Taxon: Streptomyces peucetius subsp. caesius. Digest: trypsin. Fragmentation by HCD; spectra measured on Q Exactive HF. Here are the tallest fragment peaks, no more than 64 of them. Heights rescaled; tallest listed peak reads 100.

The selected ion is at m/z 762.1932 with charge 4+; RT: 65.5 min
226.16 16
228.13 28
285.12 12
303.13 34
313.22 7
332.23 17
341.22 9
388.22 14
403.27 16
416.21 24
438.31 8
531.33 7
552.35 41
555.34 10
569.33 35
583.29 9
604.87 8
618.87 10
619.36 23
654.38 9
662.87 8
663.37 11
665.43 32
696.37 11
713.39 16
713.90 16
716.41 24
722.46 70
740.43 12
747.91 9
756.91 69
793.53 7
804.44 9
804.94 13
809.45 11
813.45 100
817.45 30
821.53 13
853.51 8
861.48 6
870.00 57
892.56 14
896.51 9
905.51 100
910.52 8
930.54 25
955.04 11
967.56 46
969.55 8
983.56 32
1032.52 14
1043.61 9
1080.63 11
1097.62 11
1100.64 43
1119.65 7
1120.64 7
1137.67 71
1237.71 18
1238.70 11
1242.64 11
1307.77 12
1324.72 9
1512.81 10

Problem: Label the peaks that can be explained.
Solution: 332.23: y3+ +GKK | 403.27: y4+ +A | 531.33: y5+ +Q | 716.41: y7+ +GQ | 817.45: y8+ +T | 930.54: y9+ +L | 1043.61: y10+ +L | 1100.64: y11+ +G | 1237.71: y12+ +H | 619.36: y12++ | 1324.72: y13+ +S | 662.87: y13++ | 713.39: y14++ +T | 1512.81: y15+ +S | 756.91: y15++ | 813.45: y16++ +I | 870.00: y17++ +I | 905.51: y18++ +A | 955.04: y19++ +V | 983.56: y20++ +G | 303.13: b3+ +STN | 416.21: b4+ +L | 740.43: b7+ +PKV | 853.51: b8+ +L | 967.56: b10+ +GG | 1080.63: b11+ +L | 1137.67: b12+ +G | 569.33: b12++ | 618.87: b13++ +V | 1307.77: b14+ +A | 654.38: b14++ | 747.91: y15-H2O++ | 804.44: y16-H2O++ | 804.94: y16-NH3++ | 861.48: y17-NH3++ | 285.12: b3-H2O+ | 1119.65: b12-H2O+ | 1120.64: b12-NH3+ | 896.51: b19-NH3++ | 388.22: a4+ | 226.16: internal-PK | 228.13: internal-NL | 341.22: internal-LGGL | 438.31: internal-LPKV | 552.35: internal-PKVLGG | 663.37: y13++ isotope | 713.90: y14++ isotope

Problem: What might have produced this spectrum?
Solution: STNLPKVLGGLGVAIISTSHGLLTGQQAGKK (high, 99%)

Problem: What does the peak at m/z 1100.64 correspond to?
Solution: The ion y11+ gives the peak at m/z 1100.64; it corresponds to the last 11 residues (GLLTGQQAGKK), charge 1+.

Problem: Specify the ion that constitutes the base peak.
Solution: Peak m/z 813.45 -> y16++: the last 16 residues (ISTSHGLLTGQQAGKK), charge 2+.

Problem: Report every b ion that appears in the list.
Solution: b3, b4, b7, b8, b10, b11, b12, b13 and b14.

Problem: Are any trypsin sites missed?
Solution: The number of missed sites is 2: after K6 and K30.